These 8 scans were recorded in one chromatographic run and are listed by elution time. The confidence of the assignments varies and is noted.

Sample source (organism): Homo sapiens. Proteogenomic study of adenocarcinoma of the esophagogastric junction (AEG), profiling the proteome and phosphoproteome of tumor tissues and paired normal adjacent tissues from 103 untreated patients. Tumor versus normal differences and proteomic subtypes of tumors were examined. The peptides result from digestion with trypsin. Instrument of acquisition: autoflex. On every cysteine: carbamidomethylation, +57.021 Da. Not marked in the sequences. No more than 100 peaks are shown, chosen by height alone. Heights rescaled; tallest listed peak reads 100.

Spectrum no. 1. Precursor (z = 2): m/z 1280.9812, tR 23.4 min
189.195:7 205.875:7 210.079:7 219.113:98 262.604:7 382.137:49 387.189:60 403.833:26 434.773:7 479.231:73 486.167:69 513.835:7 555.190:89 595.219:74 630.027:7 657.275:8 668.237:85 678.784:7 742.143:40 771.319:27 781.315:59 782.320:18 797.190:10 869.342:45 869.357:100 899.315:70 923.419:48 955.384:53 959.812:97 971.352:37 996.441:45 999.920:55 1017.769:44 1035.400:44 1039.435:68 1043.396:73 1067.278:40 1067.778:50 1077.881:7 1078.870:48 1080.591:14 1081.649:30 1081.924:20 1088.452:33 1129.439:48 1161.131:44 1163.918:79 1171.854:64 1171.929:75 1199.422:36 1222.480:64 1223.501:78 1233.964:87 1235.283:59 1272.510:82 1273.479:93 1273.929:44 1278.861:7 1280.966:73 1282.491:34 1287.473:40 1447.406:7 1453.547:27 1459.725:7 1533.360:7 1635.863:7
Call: AFCASSGSDSGGSSSSSSSSINS[Phospho]PDR (55%); something else (45%)
Fragment assignments: b2 at 219.11, y3 at 387.19, y5 at 668.24, y6 at 781.32, y6 isotope at 782.32, y8 at 955.38, y10 at 1129.44, y24++ at 1171.93

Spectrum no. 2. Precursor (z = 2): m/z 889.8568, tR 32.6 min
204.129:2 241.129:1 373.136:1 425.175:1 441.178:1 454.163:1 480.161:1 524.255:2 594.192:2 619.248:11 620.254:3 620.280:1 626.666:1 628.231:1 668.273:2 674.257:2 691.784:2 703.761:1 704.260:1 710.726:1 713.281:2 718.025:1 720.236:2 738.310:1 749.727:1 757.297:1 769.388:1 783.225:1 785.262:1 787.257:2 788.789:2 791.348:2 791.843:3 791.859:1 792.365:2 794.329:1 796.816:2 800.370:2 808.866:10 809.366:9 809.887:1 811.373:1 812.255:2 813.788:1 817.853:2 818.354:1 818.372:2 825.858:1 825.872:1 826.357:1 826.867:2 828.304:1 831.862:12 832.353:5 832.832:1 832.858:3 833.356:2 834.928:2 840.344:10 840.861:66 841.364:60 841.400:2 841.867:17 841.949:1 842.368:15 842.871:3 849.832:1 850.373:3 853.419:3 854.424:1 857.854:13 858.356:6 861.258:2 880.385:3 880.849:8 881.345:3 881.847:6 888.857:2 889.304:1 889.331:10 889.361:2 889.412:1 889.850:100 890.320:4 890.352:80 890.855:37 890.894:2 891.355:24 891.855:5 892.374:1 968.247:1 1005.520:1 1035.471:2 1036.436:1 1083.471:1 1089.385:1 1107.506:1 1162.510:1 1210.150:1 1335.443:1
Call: [Gln->pyro-Glu]-QSSSS[Phospho]RDDNM[Oxidation]FQIGK (50%); [Gln->pyro-Glu]-QS[Phospho]SSSRDDNM[Oxidation]FQIGK (15%); [Gln->pyro-Glu]-QSSS[Phospho]SRDDNM[Oxidation]FQIGK (15%); [Gln->pyro-Glu]-QSS[Phospho]SSRDDNM[Oxidation]FQIGK (10%)
Fragment assignments, assuming the first: b4 at 373.14, b10++ at 594.19, b7-H3PO4 at 713.28, y12-H2O++ at 738.31, b8-H3PO4 at 828.30, parent-H3PO4++ at 840.86, parent-H3PO4++ isotope at 841.36, parent-H3PO4++ 2nd isotope at 841.87, parent-H3PO4++ 3rd isotope at 842.37, y7 at 853.42, y7 isotope at 854.42, parent-CH4SO++ at 857.85, parent-CH4SO++ isotope at 858.36, parent-H2O++ at 880.85, parent-H2O++ isotope at 881.35, parent-H2O++ 2nd isotope at 881.85, parent++ at 889.85, parent++ isotope at 890.35, parent++ 2nd isotope at 890.86, parent++ 3rd isotope at 891.36, y9 at 1083.47, b10-H3PO4 at 1089.39

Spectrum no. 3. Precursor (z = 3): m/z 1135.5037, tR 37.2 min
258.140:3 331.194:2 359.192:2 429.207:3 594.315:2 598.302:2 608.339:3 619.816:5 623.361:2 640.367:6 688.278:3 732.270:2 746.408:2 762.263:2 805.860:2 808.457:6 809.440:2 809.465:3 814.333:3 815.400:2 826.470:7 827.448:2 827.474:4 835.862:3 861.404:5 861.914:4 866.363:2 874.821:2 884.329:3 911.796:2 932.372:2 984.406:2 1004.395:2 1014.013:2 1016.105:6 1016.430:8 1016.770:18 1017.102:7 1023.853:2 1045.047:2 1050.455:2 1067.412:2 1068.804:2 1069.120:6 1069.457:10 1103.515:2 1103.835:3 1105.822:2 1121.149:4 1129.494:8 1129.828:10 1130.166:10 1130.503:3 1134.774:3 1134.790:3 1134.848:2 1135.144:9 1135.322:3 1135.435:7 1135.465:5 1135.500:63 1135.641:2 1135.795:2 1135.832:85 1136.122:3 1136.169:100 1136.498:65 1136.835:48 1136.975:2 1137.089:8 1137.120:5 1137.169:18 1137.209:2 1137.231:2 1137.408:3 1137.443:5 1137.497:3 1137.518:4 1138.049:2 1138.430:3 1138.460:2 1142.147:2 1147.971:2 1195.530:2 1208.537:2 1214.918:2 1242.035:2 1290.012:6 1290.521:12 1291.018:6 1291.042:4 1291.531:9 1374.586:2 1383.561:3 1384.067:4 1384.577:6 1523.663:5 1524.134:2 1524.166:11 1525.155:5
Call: TVGTPIASVPGSTNTGTVPGSEKDS[Phospho]DSM[Oxidation]ETEEK (30%); TVGTPIASVPGSTNTGTVPGSEKDSDS[Phospho]M[Oxidation]ETEEK (25%); TVGTPIASVPGSTNTGTVPGSEKDSDSM[Oxidation]ET[Phospho]EEK (20%); TVGTPIASVPGSTNTGTVPGS[Phospho]EKDSDSM[Oxidation]ETEEK (10%); something else (15%)
Fragment assignments, assuming the first: b3 at 258.14, b4 at 359.19, b7 at 640.37, y12++ at 762.26, b9-H2O at 808.46, b9-H2O isotope at 809.47, b9 at 826.47, b9 isotope at 827.47, y16++ at 932.37, y31+++ at 1068.80, parent-H2O+++ at 1129.49, parent-H2O+++ isotope at 1129.83, parent-H2O+++ 2nd isotope at 1130.17, parent-H2O+++ 3rd isotope at 1130.50, parent+++ at 1135.50, parent+++ isotope at 1135.83, parent+++ 2nd isotope at 1136.17, parent+++ 3rd isotope at 1136.50, y24++ at 1290.01, y24++ isotope at 1290.52, y24++ 2nd isotope at 1291.02, y24++ 3rd isotope at 1291.53, y29++ at 1523.66, y29++ isotope at 1524.17

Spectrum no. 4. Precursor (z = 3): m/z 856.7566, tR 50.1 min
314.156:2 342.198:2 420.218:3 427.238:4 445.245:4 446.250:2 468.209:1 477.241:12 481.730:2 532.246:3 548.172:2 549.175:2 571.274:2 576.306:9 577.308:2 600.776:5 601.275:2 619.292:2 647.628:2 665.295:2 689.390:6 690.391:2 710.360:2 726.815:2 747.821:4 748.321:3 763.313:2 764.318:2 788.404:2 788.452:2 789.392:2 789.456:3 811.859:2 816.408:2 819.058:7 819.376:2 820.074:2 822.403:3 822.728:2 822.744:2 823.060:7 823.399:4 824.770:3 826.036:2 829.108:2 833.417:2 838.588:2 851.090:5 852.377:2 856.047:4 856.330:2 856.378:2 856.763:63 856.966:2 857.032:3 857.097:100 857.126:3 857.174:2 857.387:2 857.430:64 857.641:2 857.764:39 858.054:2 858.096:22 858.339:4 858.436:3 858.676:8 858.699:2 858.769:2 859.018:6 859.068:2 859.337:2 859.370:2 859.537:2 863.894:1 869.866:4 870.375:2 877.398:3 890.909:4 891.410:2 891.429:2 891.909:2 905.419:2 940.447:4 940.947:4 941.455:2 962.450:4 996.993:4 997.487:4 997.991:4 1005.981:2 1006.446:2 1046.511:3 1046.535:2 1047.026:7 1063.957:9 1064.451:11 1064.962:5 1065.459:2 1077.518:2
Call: VLEDSDLKKS[Phospho]DIDEIVLVGGSTR (60%); VLEDS[Phospho]DLKKSDIDEIVLVGGSTR (30%)
Fragment assignments, assuming the first: b3 at 342.20, y4 at 420.22, y5 at 477.24, y6 at 576.31, y6 isotope at 577.31, y7 at 689.39, y7 isotope at 690.39, y8 at 788.45, parent-NH3+++ at 851.09, parent+++ at 856.76, parent+++ isotope at 857.10, b15++ at 890.91, b15++ isotope at 891.41, b15++ 2nd isotope at 891.91, b16++ at 940.45, b16++ isotope at 940.95, b16++ 2nd isotope at 941.46, b17++ at 996.99, b17++ isotope at 997.49, b17++ 2nd isotope at 997.99, b18++ at 1046.54

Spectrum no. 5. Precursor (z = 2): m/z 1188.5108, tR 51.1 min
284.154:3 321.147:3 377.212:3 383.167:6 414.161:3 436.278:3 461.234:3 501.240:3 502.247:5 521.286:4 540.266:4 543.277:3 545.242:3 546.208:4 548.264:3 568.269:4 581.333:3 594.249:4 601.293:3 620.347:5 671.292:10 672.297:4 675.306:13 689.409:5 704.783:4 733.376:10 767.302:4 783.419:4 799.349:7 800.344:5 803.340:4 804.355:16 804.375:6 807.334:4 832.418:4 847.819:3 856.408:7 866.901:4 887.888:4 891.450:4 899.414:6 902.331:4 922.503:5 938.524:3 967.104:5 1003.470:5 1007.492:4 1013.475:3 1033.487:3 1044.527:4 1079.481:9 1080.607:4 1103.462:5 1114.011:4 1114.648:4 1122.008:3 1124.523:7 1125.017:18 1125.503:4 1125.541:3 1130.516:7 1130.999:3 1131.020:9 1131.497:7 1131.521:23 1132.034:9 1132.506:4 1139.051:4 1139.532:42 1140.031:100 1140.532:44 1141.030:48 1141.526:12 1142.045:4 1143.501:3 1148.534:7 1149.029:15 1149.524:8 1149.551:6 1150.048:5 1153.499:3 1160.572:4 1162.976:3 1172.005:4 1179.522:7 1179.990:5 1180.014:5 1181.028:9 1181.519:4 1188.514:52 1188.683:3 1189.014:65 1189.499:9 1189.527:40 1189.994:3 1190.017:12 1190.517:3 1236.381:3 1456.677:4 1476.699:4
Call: RS[Phospho]SFLQVFNNSPDESSYYR (45%); RSS[Phospho]FLQVFNNSPDESSYYR (45%)
Fragment assignments, assuming the first: y3 at 501.24, b5 at 671.29, b5 isotope at 672.30, y5 at 675.31, b6 at 799.35, y6 at 804.36, y9 at 1103.46, parent-H3PO4++ at 1139.53, parent-H3PO4++ isotope at 1140.03, parent-H3PO4++ 2nd isotope at 1140.53, parent-H3PO4++ 3rd isotope at 1141.03, parent-H2O++ at 1179.52, parent-NH3++ at 1179.99, parent-H2O++ isotope at 1180.01, parent++ at 1188.51, parent++ isotope at 1189.01

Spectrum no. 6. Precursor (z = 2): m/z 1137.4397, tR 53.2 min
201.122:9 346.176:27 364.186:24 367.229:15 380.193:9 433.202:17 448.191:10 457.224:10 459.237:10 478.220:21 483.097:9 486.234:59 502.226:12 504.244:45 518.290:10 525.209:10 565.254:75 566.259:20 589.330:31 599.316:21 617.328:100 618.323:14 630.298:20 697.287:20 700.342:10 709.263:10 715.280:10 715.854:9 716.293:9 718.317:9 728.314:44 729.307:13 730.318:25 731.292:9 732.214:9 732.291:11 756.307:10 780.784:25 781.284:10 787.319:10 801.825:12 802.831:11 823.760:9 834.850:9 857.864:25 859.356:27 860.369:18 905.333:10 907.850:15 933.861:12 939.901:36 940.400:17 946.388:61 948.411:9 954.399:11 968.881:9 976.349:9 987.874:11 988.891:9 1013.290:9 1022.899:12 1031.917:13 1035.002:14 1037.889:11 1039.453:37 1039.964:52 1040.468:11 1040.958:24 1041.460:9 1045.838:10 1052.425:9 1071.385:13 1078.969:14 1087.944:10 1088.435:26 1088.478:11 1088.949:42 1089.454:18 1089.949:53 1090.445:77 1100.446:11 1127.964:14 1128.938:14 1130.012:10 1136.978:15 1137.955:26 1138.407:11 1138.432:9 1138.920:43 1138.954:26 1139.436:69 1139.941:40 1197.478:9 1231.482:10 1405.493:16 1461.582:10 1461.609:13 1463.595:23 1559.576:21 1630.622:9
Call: LSYLS[Phospho]APGS[Phospho]EYSMYSTDSR (95%)
Precursor error: +0.5 ppm
Explained intensity: 27%
Fragment assignments: b2 at 201.12, b3-H2O at 346.18, b3 at 364.19, y4 at 478.22, y5 at 565.25, y5 isotope at 566.26, b6-H3PO4 at 617.33, b6-H2O at 697.29, y6 at 728.31, y13-H3PO4++ at 731.29, y7 at 859.36, y8 at 946.39, y18-H3PO4++ at 1031.92, parent-H3PO4++ at 1088.44, parent-NH3++ at 1128.94, y11 at 1405.49, y13-H3PO4 at 1461.58, y13 at 1559.58, y14 at 1630.62

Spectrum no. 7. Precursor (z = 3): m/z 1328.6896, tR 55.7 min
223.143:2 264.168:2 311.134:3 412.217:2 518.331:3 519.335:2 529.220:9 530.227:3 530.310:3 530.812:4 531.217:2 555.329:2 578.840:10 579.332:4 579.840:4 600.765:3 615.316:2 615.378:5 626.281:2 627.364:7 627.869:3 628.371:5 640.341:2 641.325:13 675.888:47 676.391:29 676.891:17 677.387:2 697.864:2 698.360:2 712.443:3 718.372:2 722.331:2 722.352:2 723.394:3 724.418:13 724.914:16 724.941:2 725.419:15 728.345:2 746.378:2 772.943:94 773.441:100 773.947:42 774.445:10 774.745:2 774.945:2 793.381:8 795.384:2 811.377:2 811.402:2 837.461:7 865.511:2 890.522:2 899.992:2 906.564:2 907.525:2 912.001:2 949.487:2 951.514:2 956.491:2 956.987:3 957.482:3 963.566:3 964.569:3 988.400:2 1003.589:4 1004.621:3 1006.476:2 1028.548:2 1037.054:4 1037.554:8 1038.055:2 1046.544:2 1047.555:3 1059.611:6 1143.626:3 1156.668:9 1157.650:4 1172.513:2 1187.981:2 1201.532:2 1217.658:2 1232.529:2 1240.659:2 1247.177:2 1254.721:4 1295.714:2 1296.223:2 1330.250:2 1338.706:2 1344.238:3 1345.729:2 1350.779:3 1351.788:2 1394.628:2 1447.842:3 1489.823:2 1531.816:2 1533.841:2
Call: ALEQQAST[Phospho]PPPPPPPPLLPGSSAEPPPPPPPPPLPSVGAK (80%); ALEQQAS[Phospho]TPPPPPPPPLLPGSSAEPPPPPPPPPLPSVGAK (10%)
Fragment assignments, assuming the first: internal-PSVGA at 412.22, internal-PPPLL at 518.33, internal-PPPLL isotope at 519.34, internal-PGSSAE at 529.22, internal-PGSSAE isotope at 530.23, y11++ at 530.31, y11++ isotope at 530.81, y12++ at 578.84, y13++ at 627.36, y13++ isotope at 627.87, b6 at 641.33, y14++ at 675.89, y14++ isotope at 676.39, y14++ 2nd isotope at 676.89, y14++ 3rd isotope at 677.39, y15++ at 724.42, y15++ isotope at 724.91, y15++ 2nd isotope at 725.42, b7 at 728.35, y16++ at 772.94, y16++ isotope at 773.44, y16++ 2nd isotope at 773.95, y16++ 3rd isotope at 774.45, b8-H3PO4 at 811.40, y17++ at 837.46, y9 at 865.51, y20-NH3++ at 951.51, b9-H2O at 988.40, y22-NH3++ at 1028.55, y22++ at 1037.05, y22++ isotope at 1037.55, y22++ 2nd isotope at 1038.06, y11 at 1059.61, y12 at 1156.67, y26++ at 1247.18, y27++ at 1295.71, y27++ isotope at 1296.22, y28++ at 1344.24, y14 at 1350.78, y14 isotope at 1351.79, b13 at 1394.63, y15 at 1447.84, y31++ at 1489.82

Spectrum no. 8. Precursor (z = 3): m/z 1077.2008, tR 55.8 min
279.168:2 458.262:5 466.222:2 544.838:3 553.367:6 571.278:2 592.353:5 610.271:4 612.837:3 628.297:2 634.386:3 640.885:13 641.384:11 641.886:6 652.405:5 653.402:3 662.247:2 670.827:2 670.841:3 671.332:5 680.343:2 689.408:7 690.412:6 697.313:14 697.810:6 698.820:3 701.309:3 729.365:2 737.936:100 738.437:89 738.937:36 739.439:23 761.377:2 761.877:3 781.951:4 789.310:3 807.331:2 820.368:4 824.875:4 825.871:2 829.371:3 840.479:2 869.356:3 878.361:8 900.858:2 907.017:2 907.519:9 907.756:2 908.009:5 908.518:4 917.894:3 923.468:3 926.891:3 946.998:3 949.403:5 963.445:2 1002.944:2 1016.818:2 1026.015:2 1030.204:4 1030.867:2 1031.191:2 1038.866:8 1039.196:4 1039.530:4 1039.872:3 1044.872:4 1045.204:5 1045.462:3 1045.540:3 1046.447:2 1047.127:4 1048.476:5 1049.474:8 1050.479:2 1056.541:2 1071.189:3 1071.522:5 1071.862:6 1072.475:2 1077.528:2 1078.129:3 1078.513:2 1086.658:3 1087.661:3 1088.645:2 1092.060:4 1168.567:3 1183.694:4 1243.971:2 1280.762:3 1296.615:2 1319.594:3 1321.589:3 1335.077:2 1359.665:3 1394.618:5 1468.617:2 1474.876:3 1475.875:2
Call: YPLCSADAAVSTT[Phospho]PPGSPPPPPPLPEPPVLK (40%); YPLCSADAAVSTTPPGS[Phospho]PPPPPPLPEPPVLK (30%); YPLCSADAAVS[Phospho]TTPPGSPPPPPPLPEPPVLK (10%); YPLCSADAAVST[Phospho]TPPGSPPPPPPLPEPPVLK (5%)
Fragment assignments, assuming the first: y5 at 553.37, y11++ at 592.35, y12++ at 640.89, y12++ isotope at 641.38, y12++ 2nd isotope at 641.89, y13++ at 689.41, y14++ at 737.94, y14++ isotope at 738.44, y14++ 2nd isotope at 738.94, y14++ 3rd isotope at 739.44, b7-H2O at 789.31, b7 at 807.33, b8 at 878.36, y18++ at 907.02, b9 at 949.40, b10 at 1048.48, parent-H2O+++ at 1071.19, parent-H2O+++ isotope at 1071.52, parent-H2O+++ 2nd isotope at 1071.86, y10 at 1086.66, y10 isotope at 1087.66, y11 at 1183.69, y12 at 1280.76, b13-H3PO4 at 1319.59, y14 at 1474.88, y14 isotope at 1475.88